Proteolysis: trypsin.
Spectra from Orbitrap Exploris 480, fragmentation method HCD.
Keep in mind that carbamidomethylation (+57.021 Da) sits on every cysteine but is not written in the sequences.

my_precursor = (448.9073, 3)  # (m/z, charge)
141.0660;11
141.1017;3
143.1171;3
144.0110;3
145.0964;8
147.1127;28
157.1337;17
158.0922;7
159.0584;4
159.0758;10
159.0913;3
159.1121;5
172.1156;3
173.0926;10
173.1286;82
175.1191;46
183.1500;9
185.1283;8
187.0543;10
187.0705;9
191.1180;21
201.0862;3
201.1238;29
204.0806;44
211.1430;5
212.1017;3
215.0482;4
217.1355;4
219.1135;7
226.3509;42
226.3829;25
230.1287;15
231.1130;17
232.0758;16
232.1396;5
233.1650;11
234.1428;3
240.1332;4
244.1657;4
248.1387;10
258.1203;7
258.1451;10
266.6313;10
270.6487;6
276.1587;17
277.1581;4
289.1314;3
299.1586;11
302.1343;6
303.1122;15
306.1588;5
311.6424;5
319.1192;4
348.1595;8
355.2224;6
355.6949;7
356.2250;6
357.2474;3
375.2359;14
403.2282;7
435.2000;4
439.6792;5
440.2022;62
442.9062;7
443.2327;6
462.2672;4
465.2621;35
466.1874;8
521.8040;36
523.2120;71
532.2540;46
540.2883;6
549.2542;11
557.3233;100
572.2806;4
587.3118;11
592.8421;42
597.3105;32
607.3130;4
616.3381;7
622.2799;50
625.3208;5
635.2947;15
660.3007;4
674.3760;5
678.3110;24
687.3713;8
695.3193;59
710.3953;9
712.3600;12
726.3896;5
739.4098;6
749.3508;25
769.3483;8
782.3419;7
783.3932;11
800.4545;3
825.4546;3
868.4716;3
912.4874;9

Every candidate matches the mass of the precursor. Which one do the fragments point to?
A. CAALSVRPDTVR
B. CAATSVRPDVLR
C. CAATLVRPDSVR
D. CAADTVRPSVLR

Pick A, CAALSVRPDTVR. Per candidate, the matched b and y ions number 9 for A, 6 for B, 6 for C and 6 for D.

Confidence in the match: 0.99
Matched peaks: 158.09 y1-NH3, 175.12 y1, 204.08 a2, 232.08 b2, 303.11 b3, 375.24 y3, 442.91 precursor-H2O+++, 443.23 precursor-NH3+++, 465.26 y8++, 521.80 y9++, 557.32 y10++, 587.31 y5, 592.84 y11++, 726.39 y6-NH3, 825.45 y7-NH3, 912.49 y8-NH3